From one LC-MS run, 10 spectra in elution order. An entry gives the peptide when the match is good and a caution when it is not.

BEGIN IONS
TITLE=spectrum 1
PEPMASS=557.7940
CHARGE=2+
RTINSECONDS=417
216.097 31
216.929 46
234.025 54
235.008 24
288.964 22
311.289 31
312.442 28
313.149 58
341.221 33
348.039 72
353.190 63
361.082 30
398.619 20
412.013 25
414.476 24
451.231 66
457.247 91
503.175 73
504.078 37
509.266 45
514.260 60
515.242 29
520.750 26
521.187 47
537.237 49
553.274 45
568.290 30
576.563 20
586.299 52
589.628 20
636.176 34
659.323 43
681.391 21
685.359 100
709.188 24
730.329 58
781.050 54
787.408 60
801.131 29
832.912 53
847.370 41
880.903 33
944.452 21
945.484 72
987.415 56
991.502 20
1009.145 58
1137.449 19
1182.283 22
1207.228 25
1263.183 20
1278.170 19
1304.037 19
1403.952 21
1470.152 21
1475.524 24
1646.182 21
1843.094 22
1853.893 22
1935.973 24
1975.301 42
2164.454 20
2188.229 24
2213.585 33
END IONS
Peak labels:
* 457.247 = y4
* 568.290 = y5-H2O
* 586.299 = y5
* 685.359 = y6
First choice: VASATVENAPR
Est. probability: 75%

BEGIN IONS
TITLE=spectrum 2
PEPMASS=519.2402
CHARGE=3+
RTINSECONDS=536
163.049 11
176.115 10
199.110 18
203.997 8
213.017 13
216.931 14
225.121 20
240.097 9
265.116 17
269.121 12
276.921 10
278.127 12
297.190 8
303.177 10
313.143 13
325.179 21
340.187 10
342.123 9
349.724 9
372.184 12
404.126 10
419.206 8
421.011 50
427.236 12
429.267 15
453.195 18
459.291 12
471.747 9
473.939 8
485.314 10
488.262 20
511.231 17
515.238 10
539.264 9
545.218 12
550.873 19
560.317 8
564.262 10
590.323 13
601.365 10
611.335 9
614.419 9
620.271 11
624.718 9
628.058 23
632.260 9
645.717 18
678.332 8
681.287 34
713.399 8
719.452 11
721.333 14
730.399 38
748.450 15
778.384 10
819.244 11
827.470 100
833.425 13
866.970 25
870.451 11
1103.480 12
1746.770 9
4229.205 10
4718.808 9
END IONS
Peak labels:
* 303.177 = y3
* 721.333 = y14 2+
* 870.451 = y8
First choice: NGNDDAVTTHLDGAR
Est. probability: 55%

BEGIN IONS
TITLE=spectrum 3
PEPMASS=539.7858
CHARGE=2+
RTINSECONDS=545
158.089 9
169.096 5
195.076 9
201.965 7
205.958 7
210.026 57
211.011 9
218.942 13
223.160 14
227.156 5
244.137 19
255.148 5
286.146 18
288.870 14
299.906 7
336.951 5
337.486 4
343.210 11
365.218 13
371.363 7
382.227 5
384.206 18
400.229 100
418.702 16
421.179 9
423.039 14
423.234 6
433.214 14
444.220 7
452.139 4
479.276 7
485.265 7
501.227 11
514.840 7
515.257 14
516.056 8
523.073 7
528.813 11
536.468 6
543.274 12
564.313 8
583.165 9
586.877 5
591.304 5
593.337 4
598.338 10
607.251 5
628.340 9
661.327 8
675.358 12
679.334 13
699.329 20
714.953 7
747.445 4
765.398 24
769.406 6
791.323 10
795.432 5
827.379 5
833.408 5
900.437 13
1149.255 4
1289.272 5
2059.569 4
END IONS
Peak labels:
* 400.229 = y4
* 433.214 = b4-H2O
* 515.257 = y5
* 564.313 = b5
* 628.340 = y6
* 661.327 = b6-H2O
* 679.334 = b6
* 765.398 = y7
First choice: EALHIDPAGR
Est. probability: 85%

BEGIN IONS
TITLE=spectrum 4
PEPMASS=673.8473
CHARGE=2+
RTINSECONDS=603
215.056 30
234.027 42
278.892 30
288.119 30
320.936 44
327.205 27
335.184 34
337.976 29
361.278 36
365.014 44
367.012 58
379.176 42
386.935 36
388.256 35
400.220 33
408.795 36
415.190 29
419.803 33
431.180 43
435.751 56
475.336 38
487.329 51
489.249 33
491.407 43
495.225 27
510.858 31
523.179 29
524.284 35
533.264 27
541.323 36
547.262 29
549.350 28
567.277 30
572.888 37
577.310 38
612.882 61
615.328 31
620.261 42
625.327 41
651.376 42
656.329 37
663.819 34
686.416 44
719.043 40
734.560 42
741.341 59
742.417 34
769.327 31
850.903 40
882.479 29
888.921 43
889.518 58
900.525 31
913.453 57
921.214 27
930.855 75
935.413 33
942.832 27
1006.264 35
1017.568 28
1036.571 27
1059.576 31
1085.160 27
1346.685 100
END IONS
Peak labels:
* 388.256 = y4
* 435.751 = y10-H2O 2+
* 686.416 = y8
* 1017.568 = y11
* 1346.685 = p
First choice: GGGSAETTGGLAAAVK
Est. probability: 60%

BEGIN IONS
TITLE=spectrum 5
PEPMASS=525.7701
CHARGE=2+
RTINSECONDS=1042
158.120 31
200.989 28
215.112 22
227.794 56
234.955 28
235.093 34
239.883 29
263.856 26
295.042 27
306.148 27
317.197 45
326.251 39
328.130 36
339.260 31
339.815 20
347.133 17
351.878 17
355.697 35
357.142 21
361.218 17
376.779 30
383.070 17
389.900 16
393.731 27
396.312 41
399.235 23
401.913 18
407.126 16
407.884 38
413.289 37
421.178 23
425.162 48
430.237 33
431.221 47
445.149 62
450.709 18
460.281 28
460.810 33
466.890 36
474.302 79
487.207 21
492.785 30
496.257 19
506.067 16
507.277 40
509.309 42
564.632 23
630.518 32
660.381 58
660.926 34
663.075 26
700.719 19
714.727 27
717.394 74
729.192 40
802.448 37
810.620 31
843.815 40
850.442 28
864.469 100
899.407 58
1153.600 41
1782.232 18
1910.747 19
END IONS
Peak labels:
* 361.218 = y3
* 474.302 = y4
* 660.381 = y5
* 864.469 = y7
First choice: GEFGWLVSR
Est. probability: 95%

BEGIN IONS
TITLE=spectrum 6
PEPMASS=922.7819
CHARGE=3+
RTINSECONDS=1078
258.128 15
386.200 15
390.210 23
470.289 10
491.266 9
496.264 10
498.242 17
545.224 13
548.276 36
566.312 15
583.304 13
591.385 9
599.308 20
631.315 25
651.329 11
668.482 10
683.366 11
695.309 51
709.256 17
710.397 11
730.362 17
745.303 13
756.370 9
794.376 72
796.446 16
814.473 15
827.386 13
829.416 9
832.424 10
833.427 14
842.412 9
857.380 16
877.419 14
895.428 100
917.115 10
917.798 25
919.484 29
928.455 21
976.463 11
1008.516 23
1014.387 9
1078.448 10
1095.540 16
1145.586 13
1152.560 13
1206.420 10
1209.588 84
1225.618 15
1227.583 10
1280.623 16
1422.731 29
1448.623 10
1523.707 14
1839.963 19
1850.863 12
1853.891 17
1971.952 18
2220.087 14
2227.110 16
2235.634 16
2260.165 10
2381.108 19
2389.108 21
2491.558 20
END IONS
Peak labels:
* 390.210 = y3
* 491.266 = y4
* 548.276 = y5
* 631.315 = y6-CH4SO
* 695.309 = y6
* 794.376 = y7
* 877.419 = y18 2+
* 895.428 = y8
* 917.115 = p-NH3 3+
* 1008.516 = y9
* 1095.540 = y10
* 1145.586 = y12-CH4SO
* 1152.560 = y11
* 1209.588 = y12
* 1225.618 = b12-H2O
* 1280.623 = y13
* 1523.707 = y16
* 1853.891 = b20-H2O
First choice: LVDGLTTIEATEGGEAGGSLTVM[Oxidation]GTTNR
Est. probability: 90%

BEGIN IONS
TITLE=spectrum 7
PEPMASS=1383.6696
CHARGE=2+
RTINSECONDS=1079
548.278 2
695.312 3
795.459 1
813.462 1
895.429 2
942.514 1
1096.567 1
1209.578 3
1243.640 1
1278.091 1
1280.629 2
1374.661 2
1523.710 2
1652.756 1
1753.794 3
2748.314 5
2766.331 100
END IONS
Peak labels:
* 548.278 = y5
* 695.312 = y6
* 795.459 = b8-H2O
* 813.462 = b8
* 895.429 = y8
* 942.514 = b9
* 1209.578 = y12
* 1243.640 = b12
* 1280.629 = y13
* 1374.661 = p-H2O 2+
* 1523.710 = y16
* 1652.756 = y17
* 1753.794 = y18
* 2766.331 = p
First choice: LVDGLTTIEATEGGEAGGSLTVM[Oxidation]GTTNR
Est. probability: 90%

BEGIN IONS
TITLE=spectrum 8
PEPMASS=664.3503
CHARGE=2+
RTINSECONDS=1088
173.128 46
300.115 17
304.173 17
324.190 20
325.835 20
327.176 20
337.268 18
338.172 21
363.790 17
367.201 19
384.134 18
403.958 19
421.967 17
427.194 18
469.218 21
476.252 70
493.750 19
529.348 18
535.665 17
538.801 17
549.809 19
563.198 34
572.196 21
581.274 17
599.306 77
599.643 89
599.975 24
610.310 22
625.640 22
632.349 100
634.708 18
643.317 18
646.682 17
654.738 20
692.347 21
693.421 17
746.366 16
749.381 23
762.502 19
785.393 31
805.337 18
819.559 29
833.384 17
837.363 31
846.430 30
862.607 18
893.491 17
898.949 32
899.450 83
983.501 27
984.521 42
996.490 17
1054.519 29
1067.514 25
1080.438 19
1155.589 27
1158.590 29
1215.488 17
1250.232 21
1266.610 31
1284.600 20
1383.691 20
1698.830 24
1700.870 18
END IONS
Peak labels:
* 529.348 = y5
* 538.801 = y10-NH3 2+
* 893.491 = y8
* 1054.519 = b10
First choice: SFLSNSYAALVR
Est. probability: 45%

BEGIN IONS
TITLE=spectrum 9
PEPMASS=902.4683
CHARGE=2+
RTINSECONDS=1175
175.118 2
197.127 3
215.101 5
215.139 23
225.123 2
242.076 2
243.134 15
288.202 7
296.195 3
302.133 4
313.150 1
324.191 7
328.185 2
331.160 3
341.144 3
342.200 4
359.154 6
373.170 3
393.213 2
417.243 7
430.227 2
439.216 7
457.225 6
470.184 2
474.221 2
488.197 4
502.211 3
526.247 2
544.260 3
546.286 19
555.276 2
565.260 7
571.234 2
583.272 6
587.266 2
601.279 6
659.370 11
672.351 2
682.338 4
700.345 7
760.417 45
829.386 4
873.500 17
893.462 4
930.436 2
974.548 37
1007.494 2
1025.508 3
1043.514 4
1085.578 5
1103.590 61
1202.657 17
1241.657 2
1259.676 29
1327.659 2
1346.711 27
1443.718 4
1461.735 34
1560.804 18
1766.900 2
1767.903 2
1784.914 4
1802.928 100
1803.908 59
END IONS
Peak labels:
* 175.118 = y1
* 215.101 = internal VD
* 215.139 = a2
* 225.123 = b2-H2O
* 243.134 = b2
* 288.202 = y2
* 302.133 = internal VDS
* 324.191 = b3-H2O
* 328.185 = internal IVD
* 342.200 = b3
* 359.154 = internal VDSG
* 373.170 = internal SGVE
* 417.243 = y3
* 439.216 = b4-H2O
* 457.225 = b4
* 526.247 = b5-H2O
* 544.260 = b5
* 546.286 = y4
* 583.272 = b6-H2O
* 601.279 = b6
* 659.370 = y5
* 672.351 = a7
* 682.338 = b7-H2O
* 700.345 = b7
* 760.417 = y6
* 829.386 = b8
* 873.500 = y7
* 893.462 = p-NH3 2+
* 930.436 = b9
* 974.548 = y8
* 1025.508 = b10-H2O
* 1043.514 = b10
* 1085.578 = y9-H2O
* 1103.590 = y9
* 1202.657 = y10
* 1241.657 = y11-H2O
* 1259.676 = y11
* 1346.711 = y12
* 1443.718 = y13-H2O
* 1461.735 = y13
* 1560.804 = y14
* 1802.928 = p
First choice: EIVDSGVETITIEELR at M+1
Est. probability: 90%

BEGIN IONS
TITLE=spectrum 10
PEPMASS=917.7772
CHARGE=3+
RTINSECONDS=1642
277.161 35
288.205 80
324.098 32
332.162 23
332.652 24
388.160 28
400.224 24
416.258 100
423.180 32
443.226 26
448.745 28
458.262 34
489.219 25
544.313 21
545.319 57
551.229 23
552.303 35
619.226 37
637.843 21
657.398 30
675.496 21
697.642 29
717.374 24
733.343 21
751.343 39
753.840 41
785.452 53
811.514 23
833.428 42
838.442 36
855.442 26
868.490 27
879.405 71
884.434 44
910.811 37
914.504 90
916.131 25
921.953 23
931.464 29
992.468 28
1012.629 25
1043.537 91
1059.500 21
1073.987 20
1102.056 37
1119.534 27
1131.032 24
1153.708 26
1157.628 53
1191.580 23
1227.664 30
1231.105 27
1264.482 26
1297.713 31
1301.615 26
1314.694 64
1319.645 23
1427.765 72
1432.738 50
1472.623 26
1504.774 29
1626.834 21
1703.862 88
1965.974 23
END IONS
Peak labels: -
First choice: not identified

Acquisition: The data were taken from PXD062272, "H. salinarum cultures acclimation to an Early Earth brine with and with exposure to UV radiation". The analysed material came from Halobacterium salinarum NRC-1. Sample conditions: strain: NRC-1; material: cell envelope extract; extract: cell envelope proteins, tryptic digest. Digested with trypsin. Run on maXis.